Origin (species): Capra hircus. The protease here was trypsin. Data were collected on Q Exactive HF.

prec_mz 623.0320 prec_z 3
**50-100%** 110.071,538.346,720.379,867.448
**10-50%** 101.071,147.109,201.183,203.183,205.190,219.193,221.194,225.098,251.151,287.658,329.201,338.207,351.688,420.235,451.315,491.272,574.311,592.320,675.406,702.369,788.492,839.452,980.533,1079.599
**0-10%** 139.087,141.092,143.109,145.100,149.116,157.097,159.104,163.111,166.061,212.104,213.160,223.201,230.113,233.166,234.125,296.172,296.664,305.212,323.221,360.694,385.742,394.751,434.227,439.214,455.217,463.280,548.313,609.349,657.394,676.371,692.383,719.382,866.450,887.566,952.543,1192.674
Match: (+304.21)-DATQFIVLHSK(+304.21) (confident)
PTMs: an iTRAQ 8-plex tag on the N-terminus and an iTRAQ 8-plex tag on K11
Calculated mass: 1866.0825 Da
Share of listed intensity explained: 74%
Observed mass: 1866.074 Da
Peak annotations: Imm-Q at 101.071, Imm-H at 110.071, int TQ-H2O at 212.104, int IV at 213.160, int HS at 225.098, int TQ at 230.113, int LH at 251.151, cleaved tag at 305.212, y3-H2O++ at 329.201, y3++ at 338.207, y4-H2O++ at 385.742, y4++ at 394.751, b1 at 420.235, y1 at 451.315, a2 at 463.280, b2 at 491.272, y2 at 538.346, b3-H2O at 574.311, b3 at 592.320, y3-H2O at 657.394, y3 at 675.406, a4 at 692.383, b4-H2O at 702.369, b4 at 720.379, y4 at 788.492, a5 at 839.452, b5 at 867.448, y5 at 887.566, b6 at 980.533, b7 at 1079.599, b8 at 1192.674